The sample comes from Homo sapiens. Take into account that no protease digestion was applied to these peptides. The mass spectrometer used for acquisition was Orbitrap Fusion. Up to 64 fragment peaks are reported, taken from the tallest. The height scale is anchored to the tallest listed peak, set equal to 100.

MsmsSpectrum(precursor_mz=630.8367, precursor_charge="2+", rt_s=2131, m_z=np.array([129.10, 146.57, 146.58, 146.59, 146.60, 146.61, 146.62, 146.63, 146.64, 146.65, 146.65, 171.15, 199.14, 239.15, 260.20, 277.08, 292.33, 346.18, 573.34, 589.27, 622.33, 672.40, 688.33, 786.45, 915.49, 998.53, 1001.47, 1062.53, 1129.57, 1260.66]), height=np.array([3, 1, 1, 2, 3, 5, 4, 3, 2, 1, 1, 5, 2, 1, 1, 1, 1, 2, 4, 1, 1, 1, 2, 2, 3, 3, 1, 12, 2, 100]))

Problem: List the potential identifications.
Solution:
#1 VVM[Oxidation]ENVGQQKL (99%)

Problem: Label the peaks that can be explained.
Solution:
m/z 1260.66: parent
m/z 1062.53: y9
m/z 171.15: a2
m/z 573.34: y5
m/z 915.49: y8
m/z 998.53: y9-CH4SO
m/z 688.33: b6
m/z 199.14: b2
m/z 786.45: y7
m/z 346.18: b3
m/z 1129.57: b10
m/z 260.20: y2
m/z 589.27: b5
m/z 622.33: parent-NH3++
m/z 1001.47: b9
m/z 672.40: y6

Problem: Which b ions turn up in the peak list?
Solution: b2, b3, b5, b6, b9 and b10.